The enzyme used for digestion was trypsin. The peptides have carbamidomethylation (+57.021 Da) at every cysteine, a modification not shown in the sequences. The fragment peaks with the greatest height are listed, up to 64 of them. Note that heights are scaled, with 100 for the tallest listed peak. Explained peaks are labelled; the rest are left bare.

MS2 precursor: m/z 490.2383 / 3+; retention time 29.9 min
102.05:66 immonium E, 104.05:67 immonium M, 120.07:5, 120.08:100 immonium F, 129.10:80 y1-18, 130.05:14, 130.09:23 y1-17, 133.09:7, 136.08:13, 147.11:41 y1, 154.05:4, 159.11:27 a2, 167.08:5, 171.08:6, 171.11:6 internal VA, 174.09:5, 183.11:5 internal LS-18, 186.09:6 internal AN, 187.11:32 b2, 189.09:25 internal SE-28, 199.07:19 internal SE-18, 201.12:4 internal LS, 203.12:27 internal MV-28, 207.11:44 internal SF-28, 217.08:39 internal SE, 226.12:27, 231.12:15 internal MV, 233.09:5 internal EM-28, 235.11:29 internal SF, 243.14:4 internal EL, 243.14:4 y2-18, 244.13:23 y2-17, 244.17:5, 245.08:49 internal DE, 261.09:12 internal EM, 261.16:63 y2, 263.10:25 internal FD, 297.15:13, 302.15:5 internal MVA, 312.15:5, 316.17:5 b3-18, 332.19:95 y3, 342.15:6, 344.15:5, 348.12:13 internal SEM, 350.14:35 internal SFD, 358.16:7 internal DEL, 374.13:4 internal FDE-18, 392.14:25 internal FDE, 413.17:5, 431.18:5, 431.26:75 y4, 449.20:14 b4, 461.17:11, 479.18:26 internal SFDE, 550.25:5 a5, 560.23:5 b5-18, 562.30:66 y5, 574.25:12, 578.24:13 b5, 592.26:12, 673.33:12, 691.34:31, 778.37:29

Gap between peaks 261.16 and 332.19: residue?
Taking the difference yields 71.03, in agreement with alanine (A), residue mass 71.04.

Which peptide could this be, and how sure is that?
  VSFDELSEMVANK [99%]

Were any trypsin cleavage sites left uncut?
None present.

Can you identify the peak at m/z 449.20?
The m/z 449.20 peak is b4, meaning the first 4 residues (VSFD), charge 1+.